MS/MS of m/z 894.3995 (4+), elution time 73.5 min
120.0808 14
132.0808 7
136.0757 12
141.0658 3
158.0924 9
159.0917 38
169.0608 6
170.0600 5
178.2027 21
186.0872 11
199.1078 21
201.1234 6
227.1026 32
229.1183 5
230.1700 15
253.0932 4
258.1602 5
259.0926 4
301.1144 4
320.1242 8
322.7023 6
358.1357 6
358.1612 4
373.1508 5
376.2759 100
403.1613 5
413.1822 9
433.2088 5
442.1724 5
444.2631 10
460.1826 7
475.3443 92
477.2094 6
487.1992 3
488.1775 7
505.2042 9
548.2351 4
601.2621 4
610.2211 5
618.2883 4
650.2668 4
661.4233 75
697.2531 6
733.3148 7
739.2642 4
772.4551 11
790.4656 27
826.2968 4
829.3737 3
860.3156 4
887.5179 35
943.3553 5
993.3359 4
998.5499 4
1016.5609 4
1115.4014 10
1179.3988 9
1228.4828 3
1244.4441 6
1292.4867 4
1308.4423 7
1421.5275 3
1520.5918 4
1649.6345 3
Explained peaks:
* 376.2759 = y1+ +K[+229.1629]
* 475.3443 = y2+ +V
* 661.4233 = y3+ +W
* 790.4656 = y4+ +E
* 887.5179 = y5+ +P
* 444.2631 = y5++
* 1016.5609 = y6+ +E
* 186.0872 = b2+ +NA
* 301.1144 = b3+ +D
* 358.1357 = b4+ +G
* 505.2042 = b5+ +F
* 618.2883 = b6+ +I
* 733.3148 = b7+ +D
* 322.7023 = y3-NH3++
* 772.4551 = y4-H2O+
* 998.5499 = y6-H2O+
* 169.0608 = b2-NH3+
* 488.1775 = b5-NH3+
* 601.2621 = b6-NH3+
* 829.3737 = b8-NH3+
* 158.0924 = a2+
* 477.2094 = a5+
* 199.1078 = int(EP-CO)
* 201.1234 = int(ID-CO)
* 227.1026 = int(EP)
* 229.1183 = int(ID)
* 253.0932 = int(HD)
* 259.0926 = int(EE)
* 320.1242 = int(DGF)
* 358.1612 = int(DLE)
* 413.1822 = int(PEW)
* 433.2088 = int(DGFI)
* 120.0808 = F immonium
* 136.0757 = Y immonium
* 159.0917 = W immonium
* 230.1700 = tag ion
Interpretation: NADGFIDLEEYIGDM[+15.9949]YSHDGNADEPEWVK[+229.1629]
Confidence in the match: 90%
Also possible: nothing close
Modified residues: oxidation on M15 and a TMT 6/10/11-plex tag on K29
Calculated monoisotopic mass: 3573.5721 Da
Mass error: -0.9 ppm
Backbone bonds with an ion: 12 of 28
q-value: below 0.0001
Source protein: Calumenin (Calu, O35887)
Position in protein: 203-231
Neutral mass: 3573.569 Da

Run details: Biological source: Mus musculus. Sample details: run type: fraction series; material: liver; genotype: Hlcs floxed; time: 24 h fasted; tmt mix: eGFP-injected control and iCre-injected Hlcs liver knockout; fraction: 23. The peptides come from proteins digested with trypsin. Instrument: Orbitrap Fusion Lumos (fragmentation by HCD).